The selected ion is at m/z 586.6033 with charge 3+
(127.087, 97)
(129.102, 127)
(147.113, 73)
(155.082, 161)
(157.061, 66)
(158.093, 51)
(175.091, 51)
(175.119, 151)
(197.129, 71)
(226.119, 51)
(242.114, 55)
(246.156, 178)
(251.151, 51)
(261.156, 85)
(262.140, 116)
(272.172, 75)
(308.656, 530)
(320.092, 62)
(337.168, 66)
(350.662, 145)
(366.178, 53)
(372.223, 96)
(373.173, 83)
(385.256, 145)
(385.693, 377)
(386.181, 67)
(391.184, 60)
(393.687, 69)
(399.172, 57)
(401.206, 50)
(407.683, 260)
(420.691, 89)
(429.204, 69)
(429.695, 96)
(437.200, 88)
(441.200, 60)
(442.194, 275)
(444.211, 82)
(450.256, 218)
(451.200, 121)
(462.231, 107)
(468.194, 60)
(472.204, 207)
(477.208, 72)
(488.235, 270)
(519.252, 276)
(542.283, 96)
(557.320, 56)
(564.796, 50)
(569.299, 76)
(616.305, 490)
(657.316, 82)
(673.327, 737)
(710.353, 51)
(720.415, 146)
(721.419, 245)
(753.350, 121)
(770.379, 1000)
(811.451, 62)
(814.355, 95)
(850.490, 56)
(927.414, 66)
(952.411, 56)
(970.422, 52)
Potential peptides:
  [Carbamyl]-GPHHLDNSSPGPGSEAR (near certain)
Modified residues: carbamylation on the N-terminus
Formula: C71H108N26O27
Theoretical neutral mass: 1756.7877 Da
Precursor error: +0.2 ppm
Intensity explained: 65%
Bonds covered: 11 of 16
Source protein: Ataxin-2-like protein (ATXN2L, Q8WWM7)
Organism: Homo sapiens
Measured neutral mass: 1756.788 Da
Order not shown by the fragments: G1-H4, L5-D6, S14-E15
Peak identities: 127.087 (internal-PG-CO) | 155.082 (internal-PG) | 158.093 (y1-NH3) | 175.119 (y1) | 242.114 (internal-SPG) | 246.156 (y2) | 251.151 (internal-HL) | 308.656 (y6²⁺) | 337.168 (y7²⁺) | 350.662 (b6²⁺) | 366.178 (internal-HLD) | 385.693 (y8²⁺) | 399.172 (b7-NH3²⁺) | 407.683 (b7²⁺) | 420.691 (y9-NH3²⁺) | 442.194 (b8-H2O²⁺) | 444.211 (a4) | 451.200 (b8²⁺) | 462.231 (y4) | 472.204 (b4) | 519.252 (y5) | 616.305 (y6) | 673.327 (y7) | 753.350 (y8-NH3) | 770.379 (y8) | 814.355 (b7) | 927.414 (y10-NH3) | 970.422 (b9-H2O)

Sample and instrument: The specimen is from Homo sapiens. Digestion enzyme: trypsin. The peptide ions were fragmented by HCD.